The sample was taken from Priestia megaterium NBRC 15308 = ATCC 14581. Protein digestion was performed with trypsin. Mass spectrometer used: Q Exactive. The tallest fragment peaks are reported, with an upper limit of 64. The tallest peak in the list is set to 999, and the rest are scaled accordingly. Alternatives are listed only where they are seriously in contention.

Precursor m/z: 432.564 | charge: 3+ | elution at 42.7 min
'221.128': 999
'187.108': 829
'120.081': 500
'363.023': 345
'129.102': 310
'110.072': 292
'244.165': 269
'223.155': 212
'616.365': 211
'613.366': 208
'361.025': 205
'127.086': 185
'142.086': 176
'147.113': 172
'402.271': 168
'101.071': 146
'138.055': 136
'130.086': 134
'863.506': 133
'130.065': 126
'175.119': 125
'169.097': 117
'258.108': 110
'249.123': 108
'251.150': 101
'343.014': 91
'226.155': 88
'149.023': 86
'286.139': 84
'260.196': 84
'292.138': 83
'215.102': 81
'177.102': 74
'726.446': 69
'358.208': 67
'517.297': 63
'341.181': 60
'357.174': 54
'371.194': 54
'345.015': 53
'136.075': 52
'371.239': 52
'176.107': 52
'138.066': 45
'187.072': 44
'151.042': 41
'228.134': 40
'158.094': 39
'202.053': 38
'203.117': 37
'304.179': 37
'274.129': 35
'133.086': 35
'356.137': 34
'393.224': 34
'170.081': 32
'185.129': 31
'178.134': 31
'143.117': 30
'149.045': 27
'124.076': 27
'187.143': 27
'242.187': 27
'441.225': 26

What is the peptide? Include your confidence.
#1 DVAM[Oxidation]HIAAINPK (99%)

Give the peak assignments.
187.108 is a2, 129.102 is y1-H2O, 110.072 is imm(H), 244.165 is y2, 613.366 is y6, 147.113 is y1, 130.086 is y1-NH3, 863.506 is y8, 226.155 is y2-H2O, 286.139 is b3, 215.102 is b2, 726.446 is y7, 358.208 is y3, 341.181 is y3-NH3, 356.137 is internal-AM[Oxidation]H, 393.224 is internal-HIAA

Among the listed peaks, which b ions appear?
b2 and b3.

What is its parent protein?
Elongation factor Ts (tsf, A0A0B6AK42), residues 179 to 190.

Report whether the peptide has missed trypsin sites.
None.